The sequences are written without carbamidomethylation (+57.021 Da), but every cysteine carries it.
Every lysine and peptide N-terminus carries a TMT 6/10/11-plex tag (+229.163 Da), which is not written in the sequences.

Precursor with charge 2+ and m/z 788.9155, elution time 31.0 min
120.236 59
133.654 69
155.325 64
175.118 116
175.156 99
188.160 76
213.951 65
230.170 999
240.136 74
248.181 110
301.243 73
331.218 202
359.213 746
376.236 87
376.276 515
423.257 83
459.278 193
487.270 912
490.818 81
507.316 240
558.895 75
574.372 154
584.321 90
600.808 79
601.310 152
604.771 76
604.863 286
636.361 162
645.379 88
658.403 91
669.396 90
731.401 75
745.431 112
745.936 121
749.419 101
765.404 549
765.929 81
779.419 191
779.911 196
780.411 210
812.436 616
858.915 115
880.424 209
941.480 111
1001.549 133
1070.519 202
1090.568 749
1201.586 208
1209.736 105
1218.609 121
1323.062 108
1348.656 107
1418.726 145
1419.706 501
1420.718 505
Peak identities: 230.170 whole tag | 487.270 b_2 | 1090.568 y_7 | 359.213 b_1 | 812.436 b_5 | 765.404 y_4 | 376.276 y_1 | 507.316 y_2 | 780.411 parent-NH3(2+) | 880.424 y_5 | 1201.586 y_8-NH3 | 1070.519 b_7 | 331.218 a_1 | 779.911 parent-H2O(2+) | 459.278 a_2 | 636.361 y_3 | 601.310 y_8-NH3(2+) | 1218.609 y_8 | 941.480 b_6 | 584.321 b_3 | 600.808 y_8-H2O(2+)
Assignment: EQPLDEEMK [firm]
Chemical formula: C62[13C]8H115N13[15N]2O23S
Calculated mass: 1575.8220 Da
Explained intensity: 63%
Bonds covered: 8 of 8
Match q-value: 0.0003
Taxon: Mus musculus
Residues the ladder does not order: none

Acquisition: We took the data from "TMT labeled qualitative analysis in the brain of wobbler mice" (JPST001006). The sample originates from Mus musculus. Sample details: material: brain; tmt mix: wobbler and wild type; fraction: 12. Protease used: trypsin. The mass spectrometer used for acquisition was Q Exactive.